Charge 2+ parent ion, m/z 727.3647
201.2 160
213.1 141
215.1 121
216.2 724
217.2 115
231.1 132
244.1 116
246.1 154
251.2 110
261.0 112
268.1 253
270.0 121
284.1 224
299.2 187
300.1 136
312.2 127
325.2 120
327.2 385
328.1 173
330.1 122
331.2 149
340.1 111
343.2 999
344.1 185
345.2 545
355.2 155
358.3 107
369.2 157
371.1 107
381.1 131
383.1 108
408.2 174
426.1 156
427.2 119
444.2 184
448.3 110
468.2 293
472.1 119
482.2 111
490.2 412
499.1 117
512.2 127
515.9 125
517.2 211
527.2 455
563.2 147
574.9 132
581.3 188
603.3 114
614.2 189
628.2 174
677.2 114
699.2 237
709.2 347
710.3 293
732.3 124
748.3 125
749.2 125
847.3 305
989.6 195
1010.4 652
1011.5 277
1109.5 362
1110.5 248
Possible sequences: {"NTEVYDEIFPVK": 0.99}
Formula: C67H100N14O22
Share of listed intensity explained: 43%
Bonds covered: 9 of 11
Protein match: Cysteine synthase (cysK, P37887)
Residues: 234-245
Organism: Bacillus subtilis
Peak annotations:
- y3+, 343.2
- b2+, 216.2
- y8+, 1010.4
- b3+, 345.2
- y4+, 490.2
- b3-H2O+, 327.2
- y9+, 1109.5
- y7+, 847.3
- y8+ isotope, 1011.5
- y9+ isotope, 1110.5
- b4+, 444.2
- b4-H2O+, 426.1
- y2+, 246.1
- y6+, 732.3
- y3-H2O+, 325.2
- y5+, 603.3

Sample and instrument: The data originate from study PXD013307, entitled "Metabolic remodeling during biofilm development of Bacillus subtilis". Organism: Bacillus subtilis subsp. subtilis NCIB 3610 = ATCC 6051 = DSM 10. Sample details: strain: NCIB 3610; material: pellicle biofilm cells; time: 32 h. Proteolysis was carried out with trypsin. Fragmentation type: HCD. Fragment masses are of low resolution, good to about 0.5 m/z.